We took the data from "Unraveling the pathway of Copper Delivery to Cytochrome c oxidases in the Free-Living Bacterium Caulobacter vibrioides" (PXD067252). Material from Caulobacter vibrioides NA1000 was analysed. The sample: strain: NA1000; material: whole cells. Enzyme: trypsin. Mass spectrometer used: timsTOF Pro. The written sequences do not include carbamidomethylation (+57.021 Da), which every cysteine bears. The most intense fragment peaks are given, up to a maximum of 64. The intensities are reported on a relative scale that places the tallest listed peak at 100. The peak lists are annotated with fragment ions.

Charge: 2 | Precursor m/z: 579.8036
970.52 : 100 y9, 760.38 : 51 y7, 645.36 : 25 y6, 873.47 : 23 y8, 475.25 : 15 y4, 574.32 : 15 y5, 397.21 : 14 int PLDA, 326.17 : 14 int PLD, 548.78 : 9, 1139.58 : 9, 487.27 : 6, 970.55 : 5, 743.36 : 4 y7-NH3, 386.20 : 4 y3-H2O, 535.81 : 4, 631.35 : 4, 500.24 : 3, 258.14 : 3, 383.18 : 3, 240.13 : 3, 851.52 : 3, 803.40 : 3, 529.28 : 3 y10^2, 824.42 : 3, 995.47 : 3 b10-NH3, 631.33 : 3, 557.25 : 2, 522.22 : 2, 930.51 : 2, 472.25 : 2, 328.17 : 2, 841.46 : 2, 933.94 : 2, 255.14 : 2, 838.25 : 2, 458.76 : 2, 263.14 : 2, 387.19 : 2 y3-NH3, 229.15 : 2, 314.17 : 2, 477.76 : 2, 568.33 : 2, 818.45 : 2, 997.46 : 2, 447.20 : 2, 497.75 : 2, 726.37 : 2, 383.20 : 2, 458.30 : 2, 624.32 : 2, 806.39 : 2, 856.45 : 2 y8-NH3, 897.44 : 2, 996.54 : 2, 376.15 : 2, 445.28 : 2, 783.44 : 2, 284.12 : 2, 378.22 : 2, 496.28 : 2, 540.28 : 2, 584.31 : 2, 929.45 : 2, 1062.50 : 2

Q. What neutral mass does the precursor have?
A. Neutral mass: 1157.593 Da; formula: (m/z − 1.00728) × 2.

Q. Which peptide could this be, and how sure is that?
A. TSPLDAVAQEK
Estimated confidence: 99%

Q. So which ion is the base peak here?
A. The ion y9 gives the peak at m/z 970.52; it corresponds to the last 9 residues (PLDAVAQEK), charge 1+.

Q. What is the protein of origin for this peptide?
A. ADP/GDP-polyphosphate phosphotransferase (ppk2, A0A0H3CBT8), residues 166 to 176.

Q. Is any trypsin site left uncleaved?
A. Zero.